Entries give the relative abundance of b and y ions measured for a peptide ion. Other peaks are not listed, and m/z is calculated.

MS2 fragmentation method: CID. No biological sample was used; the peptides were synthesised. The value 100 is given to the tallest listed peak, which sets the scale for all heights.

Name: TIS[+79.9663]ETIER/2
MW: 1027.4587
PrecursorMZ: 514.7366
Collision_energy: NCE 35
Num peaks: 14
175.119 19 y1+
215.139 31 b2+
304.162 14 y2+
324.172 6 y5++
382.137 7 b3+
407.671 3 y6++
417.246 21 y3+
464.213 12 y7++
612.228 4 b5+
647.336 9 y5+
725.312 3 b6+
814.334 100 y6+
854.354 5 b7+
927.418 1 y7+

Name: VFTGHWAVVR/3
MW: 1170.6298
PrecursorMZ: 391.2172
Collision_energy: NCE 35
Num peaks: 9
247.144 11 b2+
315.690 3 y5++
373.256 4 y3+
384.219 5 y6++
412.730 4 y7++
444.293 2 y4+
463.254 100 y8++
536.788 22 y9++
630.372 1 y5+

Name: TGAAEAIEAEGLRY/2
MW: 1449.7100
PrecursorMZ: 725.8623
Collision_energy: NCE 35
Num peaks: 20
301.151 1 b4+
338.182 8 y2+
430.193 3 b5+
451.266 2 y3+
501.230 4 b6+
508.288 12 y4+
614.314 7 b7+
635.325 100 b13++
637.330 10 y5+
708.367 8 y6+
743.357 5 b8+
814.394 5 b9+
837.410 17 y7+
943.437 9 b10+
950.494 11 y8+
1000.458 3 b11+
1021.531 10 y9+
1113.542 9 b12+
1150.574 4 y10+
1221.611 2 y11+